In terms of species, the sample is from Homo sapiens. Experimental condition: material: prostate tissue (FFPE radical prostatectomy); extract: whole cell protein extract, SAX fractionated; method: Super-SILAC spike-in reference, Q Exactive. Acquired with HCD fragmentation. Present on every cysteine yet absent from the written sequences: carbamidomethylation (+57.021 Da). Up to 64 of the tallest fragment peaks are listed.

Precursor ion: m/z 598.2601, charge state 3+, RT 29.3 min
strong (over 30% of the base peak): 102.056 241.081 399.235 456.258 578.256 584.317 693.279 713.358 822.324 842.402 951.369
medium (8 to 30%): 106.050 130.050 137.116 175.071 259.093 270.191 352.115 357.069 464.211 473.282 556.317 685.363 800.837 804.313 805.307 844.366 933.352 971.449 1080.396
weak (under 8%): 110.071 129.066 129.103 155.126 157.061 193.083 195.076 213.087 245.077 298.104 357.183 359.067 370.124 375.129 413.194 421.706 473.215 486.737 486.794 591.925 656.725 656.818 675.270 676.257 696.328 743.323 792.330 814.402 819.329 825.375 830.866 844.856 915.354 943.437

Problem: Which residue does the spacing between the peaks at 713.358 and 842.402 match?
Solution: The interval measures 129.044 and matches glutamate (E), residue mass 129.043.

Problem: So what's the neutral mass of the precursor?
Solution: The calculation (m/z − 1.00728) × 3 returns 1791.758 Da.

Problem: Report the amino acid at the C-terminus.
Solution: S, that is, serine.

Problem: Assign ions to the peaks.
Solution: imm(E) = 102.06, y1 = 106.05, y2-H2O = 175.07, y2 = 193.08, internal EE-H2O = 241.08, internal ED = 245.08, internal EE = 259.09, b2 = 270.19, b6++ = 357.18, b3 = 399.24, b7-NH3++ = 413.19, b7++ = 421.71, b4 = 456.26, y4 = 464.21, internal NRDS = 473.22, y5 = 578.26, b5 = 584.32, y6-H2O = 675.27, y6-NH3 = 676.26, a6 = 685.36, y6 = 693.28, b6-NH3 = 696.33, b6 = 713.36, b12++ = 743.32, b13-NH3++ = 792.33, b13++ = 800.84, y7-H2O = 804.31, y7-NH3 = 805.31, a7 = 814.40, y7 = 822.32, b7-NH3 = 825.38, b7 = 842.40, b14++ = 844.37, y8-H2O = 933.35, y8 = 951.37, b8 = 971.45, y9 = 1080.40

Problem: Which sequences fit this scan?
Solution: RLEGQEEEEDNRDSS
Conf.: high